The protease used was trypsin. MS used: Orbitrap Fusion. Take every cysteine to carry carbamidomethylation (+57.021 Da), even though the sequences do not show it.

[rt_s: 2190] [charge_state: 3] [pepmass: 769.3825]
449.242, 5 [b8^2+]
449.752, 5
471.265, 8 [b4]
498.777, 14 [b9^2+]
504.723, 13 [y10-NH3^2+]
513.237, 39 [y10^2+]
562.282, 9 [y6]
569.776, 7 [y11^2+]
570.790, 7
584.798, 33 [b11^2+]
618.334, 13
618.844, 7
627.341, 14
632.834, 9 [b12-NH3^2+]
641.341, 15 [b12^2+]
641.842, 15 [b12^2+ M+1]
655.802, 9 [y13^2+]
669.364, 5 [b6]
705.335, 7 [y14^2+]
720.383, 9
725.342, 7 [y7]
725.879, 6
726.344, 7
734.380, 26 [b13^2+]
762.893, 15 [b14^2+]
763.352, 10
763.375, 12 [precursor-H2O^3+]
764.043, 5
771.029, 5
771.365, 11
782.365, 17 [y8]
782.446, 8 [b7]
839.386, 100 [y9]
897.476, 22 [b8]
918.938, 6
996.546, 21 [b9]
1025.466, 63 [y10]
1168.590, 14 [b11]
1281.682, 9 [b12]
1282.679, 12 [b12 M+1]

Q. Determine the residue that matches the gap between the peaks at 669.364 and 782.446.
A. The residue mass of leucine or isoleucine (L/I) is 113.084, which matches the gap of 113.082.

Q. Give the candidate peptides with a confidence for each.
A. NSIRPTLDVN[Deamidated]GIWGGYTGEGAK
How sure: 0.95

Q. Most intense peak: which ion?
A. m/z 839.386 is assigned as y9, that is, the last 9 residues (GGYTGEGAK), charge 1+.

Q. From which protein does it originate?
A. Dipeptidase (EJB19_14895, A0AA94F092, Flavobacterium columnare), residues 298 to 319; it is shared, with other genes numbering 4.

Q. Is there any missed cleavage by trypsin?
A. No site was missed.